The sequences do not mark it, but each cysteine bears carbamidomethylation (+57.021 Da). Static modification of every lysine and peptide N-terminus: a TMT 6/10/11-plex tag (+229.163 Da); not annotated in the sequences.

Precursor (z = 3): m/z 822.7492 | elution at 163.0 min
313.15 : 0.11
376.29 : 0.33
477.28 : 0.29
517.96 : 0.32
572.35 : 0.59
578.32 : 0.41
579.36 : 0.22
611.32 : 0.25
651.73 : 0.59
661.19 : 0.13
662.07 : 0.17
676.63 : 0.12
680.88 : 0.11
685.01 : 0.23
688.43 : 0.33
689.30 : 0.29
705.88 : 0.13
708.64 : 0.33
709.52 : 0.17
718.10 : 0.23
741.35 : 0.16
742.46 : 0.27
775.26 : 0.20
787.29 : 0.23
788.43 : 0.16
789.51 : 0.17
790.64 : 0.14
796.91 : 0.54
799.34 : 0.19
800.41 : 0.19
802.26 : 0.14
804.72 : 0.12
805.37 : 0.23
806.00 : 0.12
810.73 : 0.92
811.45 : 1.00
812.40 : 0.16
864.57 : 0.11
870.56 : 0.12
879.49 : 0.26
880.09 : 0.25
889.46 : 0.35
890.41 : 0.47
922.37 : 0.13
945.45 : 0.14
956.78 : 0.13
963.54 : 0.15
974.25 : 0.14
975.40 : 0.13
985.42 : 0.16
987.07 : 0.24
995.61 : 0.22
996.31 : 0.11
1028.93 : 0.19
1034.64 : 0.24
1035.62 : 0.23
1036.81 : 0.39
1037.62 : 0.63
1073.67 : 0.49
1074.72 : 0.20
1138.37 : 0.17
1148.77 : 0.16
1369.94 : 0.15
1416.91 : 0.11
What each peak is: {"y1": 376.29, "y2": 477.28, "y3": 578.32, "y6": 985.42, "y11^2": 789.51, "b5": 661.19, "b7": 889.46, "b10^2": 611.32, "b11^2": 685.01, "b12^2": 741.35, "b13^2": 806.00, "b14^2": 879.49, "b16^2": 995.61, "b13-H2O^2": 796.91, "b14-H2O^2": 870.56}
Top candidate: DGTGTIDFNAFLEM(+15.99)MTTK (90%)
Elemental formula: C102[13C]8H174N22[15N]2O35S2 | Matched intensity: 23% | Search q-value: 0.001 | Protein match: Cell division control protein 31 (PAPYR_242, A0ABQ8UY08) | Neutral mass: 2465.226 Da | Stretches of unproven order: D1-T5, I6-D7, F8-A10

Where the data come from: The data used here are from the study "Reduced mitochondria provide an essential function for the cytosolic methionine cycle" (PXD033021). The sample comes from Paratrimastix pyriformis. Enzyme: trypsin. Fragment spectra were generated by CID and measured on Orbitrap Fusion. MS2 resolution: low (0.5 m/z tolerance).